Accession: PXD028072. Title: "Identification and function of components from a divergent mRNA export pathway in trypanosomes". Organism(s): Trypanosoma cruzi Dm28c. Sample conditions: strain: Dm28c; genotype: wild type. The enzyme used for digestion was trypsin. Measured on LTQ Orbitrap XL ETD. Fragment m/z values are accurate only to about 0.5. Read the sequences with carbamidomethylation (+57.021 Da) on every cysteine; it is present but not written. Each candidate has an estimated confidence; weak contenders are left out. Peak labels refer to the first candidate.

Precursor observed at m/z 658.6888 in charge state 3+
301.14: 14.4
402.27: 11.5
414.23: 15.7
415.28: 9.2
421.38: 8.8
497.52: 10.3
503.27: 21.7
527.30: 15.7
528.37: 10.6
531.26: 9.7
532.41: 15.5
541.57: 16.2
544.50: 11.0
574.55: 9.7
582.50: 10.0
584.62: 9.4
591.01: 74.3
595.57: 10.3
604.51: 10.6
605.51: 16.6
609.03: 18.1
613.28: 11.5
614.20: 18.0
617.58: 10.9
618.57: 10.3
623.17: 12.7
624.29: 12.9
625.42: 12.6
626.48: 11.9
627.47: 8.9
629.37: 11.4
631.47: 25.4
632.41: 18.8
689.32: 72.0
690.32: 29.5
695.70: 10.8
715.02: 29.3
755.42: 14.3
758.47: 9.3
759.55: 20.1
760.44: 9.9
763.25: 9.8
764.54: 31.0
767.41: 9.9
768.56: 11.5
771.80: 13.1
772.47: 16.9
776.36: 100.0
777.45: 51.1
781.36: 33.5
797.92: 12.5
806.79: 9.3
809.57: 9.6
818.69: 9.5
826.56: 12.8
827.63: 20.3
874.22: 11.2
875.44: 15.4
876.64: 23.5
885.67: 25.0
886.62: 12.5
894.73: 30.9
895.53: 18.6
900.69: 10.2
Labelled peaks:
- b3, 301.14
- y3, 402.27
- b4, 414.23
- y4, 503.27
- b5, 527.30
- b12-H2O²⁺, 591.01
- b6-H2O, 624.29
- y6, 689.32
- y6 13C, 690.32
- b7, 755.42
- y7, 776.36
- y7 13C, 777.45
- y15²⁺, 781.36
- y8, 875.44
- y17²⁺, 894.73
- b18²⁺, 900.69
Top hit: SVNILDLAATTVSGETVQR
How sure: high, 99%
Also possible: none
Mods: none | Elemental formula: C83H144N24O31 | Intensity explained: 44% | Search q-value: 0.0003 | Order not fixed by the main ion series: S1-V2, D6-L7, A8-T11, G14-E15, V17-Q18